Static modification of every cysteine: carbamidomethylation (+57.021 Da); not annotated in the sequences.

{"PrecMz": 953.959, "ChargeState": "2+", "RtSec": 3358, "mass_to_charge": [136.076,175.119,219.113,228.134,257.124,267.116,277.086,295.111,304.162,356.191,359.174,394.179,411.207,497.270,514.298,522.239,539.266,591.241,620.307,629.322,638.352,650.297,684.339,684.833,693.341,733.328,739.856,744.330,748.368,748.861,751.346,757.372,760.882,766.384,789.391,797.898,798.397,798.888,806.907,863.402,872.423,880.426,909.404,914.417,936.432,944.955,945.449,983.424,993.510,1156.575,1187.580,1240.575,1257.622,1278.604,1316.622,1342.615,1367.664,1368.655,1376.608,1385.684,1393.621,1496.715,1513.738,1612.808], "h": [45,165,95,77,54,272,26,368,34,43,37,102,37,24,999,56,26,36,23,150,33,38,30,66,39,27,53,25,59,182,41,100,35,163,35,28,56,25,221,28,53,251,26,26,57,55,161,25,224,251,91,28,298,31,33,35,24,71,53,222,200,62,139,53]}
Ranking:
* YMVQQTYLNHDPIER	0.99
Modified residues: none
Monoisotopic mass: 1905.9043 Da
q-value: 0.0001
Protein: Uncharacterized protein (EHO51_09580, A0A3G8M6Z5)
Position in protein: 64-78
Order taken from the database: P12-I13
Identified fragments: 175.12 y1; 304.16 y2; 514.30 y4; 629.32 y5; 766.38 y6; 880.43 y7; 993.51 y8; 1156.58 y9; 1257.62 y10; 1385.68 y11; 693.34 y11^2; 1513.74 y12; 757.37 y12^2; 1612.81 y13; 806.91 y13^2; 872.42 y14^2; 295.11 b2; 394.18 b3; 522.24 b4; 650.30 b5; 751.35 b6; 1278.60 b10; 1393.62 b11; 497.27 y4-NH3; 748.37 y6-H2O; 863.40 y7-NH3; 620.31 y10-H2O^2; 1367.66 y11-H2O; 1368.66 y11-NH3; 684.34 y11-H2O^2; 684.83 y11-NH3^2; 1496.72 y12-NH3; 748.86 y12-NH3^2; 797.90 y13-H2O^2; 798.40 y13-NH3^2; 733.33 b6-H2O; 267.12 a2; 944.96 precursor-H2O^2; 945.45 precursor-NH3^2; 228.13 int. VQ; 257.12 int. QQ; 356.19 int. VQQ; 359.17 int. MVQ; 136.08 immonium Y

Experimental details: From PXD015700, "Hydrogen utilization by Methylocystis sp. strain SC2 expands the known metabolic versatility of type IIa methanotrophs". Species of origin: Methylocystis hydrogenophila. The protease used was trypsin. Instrument | Q Exactive.